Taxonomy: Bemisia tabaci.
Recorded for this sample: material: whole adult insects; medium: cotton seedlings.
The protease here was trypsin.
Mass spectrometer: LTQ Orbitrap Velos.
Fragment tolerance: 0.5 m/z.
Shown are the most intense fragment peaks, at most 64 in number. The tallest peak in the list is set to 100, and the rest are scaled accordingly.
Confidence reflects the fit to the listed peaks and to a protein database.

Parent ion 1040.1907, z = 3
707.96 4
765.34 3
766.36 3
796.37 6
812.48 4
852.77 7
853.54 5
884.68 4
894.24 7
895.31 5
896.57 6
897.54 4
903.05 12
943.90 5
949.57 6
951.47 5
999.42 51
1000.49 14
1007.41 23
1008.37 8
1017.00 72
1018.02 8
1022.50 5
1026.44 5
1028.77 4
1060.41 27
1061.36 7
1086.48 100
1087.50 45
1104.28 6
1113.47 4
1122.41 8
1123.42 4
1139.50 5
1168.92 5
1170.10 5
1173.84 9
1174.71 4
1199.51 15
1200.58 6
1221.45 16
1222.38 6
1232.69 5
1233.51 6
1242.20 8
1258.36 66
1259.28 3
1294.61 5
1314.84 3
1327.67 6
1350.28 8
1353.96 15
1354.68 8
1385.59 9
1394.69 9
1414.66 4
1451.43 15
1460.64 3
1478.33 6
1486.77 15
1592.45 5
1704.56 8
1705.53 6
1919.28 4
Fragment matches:
999.42: y9
1086.48: y10 +S
1199.51: y11 +L
1327.67: y12 +Q
1414.66: y13 +S
707.96: y13^2
949.57: y17^2
1242.20: y22^2
765.34: b6
894.24: b7 +E
1007.41: b8 +L
1122.41: b9 +D
1221.45: b10 +V
1350.28: b11 +E
796.37: b13^2 +QL
1704.56: b14 +L
852.77: b14^2
896.57: b15^2 +S
1017.00: b17^2 +QL
1060.41: b18^2 +S
1173.84: b20^2 +PE
1294.61: b22^2 +EI
1394.69: b24^2 +SI
1451.43: b25^2 +L
1486.77: b26^2 +A
951.47: b16-H2O^2
1385.59: b24-H2O^2
1000.49: y9+i
1008.37: b8+i
1087.50: y10+i
1123.42: b9+i
1200.58: y11+i
1222.38: b10+i
1705.53: b14+i
Hits:
  DLDEYEELDVEQLLSQLSPEEISILAK (very high)
Formula: C137H220N30O52
Theoretical neutral mass: 3117.5493 Da
Error: +0.3 ppm
Intensity explained: 71%
Cleavages seen: 18 of 26
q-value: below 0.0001
Protein match: Tropomodulin (BEMITA_LOCUS13714, A0A9P0G526)
Residues: 47-73